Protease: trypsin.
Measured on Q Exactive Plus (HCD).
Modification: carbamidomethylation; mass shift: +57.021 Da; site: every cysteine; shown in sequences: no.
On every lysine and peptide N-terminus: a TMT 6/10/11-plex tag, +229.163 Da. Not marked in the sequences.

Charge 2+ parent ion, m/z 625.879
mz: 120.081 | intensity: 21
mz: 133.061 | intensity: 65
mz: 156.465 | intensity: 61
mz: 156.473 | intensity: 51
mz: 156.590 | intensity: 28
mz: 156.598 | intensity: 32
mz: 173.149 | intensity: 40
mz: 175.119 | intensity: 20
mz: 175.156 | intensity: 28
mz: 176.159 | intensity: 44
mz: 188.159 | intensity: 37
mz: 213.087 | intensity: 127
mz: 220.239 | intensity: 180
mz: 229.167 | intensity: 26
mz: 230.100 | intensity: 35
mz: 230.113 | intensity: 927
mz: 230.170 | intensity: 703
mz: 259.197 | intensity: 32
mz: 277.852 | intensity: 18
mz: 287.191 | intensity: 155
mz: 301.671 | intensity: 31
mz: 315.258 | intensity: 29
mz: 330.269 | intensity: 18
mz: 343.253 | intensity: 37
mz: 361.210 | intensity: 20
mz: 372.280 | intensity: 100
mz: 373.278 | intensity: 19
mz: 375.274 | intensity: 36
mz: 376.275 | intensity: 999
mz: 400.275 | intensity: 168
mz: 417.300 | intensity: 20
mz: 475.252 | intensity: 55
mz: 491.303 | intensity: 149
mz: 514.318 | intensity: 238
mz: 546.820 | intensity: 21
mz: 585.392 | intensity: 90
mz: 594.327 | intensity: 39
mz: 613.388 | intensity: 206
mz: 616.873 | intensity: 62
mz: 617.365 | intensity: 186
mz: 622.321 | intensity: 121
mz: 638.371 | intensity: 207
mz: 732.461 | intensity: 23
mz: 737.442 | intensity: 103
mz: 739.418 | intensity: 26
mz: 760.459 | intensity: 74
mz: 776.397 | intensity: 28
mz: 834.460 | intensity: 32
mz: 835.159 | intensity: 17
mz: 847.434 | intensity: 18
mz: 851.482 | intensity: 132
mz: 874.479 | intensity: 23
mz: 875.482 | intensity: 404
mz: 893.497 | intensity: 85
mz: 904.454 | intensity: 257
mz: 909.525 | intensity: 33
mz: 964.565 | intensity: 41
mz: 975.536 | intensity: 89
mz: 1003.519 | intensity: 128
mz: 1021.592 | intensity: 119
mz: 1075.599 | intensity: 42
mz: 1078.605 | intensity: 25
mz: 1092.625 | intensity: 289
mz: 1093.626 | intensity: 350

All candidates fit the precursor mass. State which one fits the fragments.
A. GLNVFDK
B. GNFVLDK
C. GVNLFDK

Choose A, GLNVFDK. b and y ion matches: 12 for A, 6 for B and 8 for C.

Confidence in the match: very high
Fragment matches: 376.275 = y1, 491.303 = y2, 638.371 = y3, 737.442 = y4, 851.482 = y5, 964.565 = y6, 287.191 = b1, 400.275 = b2, 514.318 = b3, 613.388 = b4, 760.459 = b5, 875.482 = b6, 834.460 = y5-NH3, 259.197 = a1, 372.280 = a2, 585.392 = a4, 732.461 = a5, 616.873 = prec-H2O++, 617.365 = prec-NH3++, 120.081 = F immonium, 230.170 = whole tag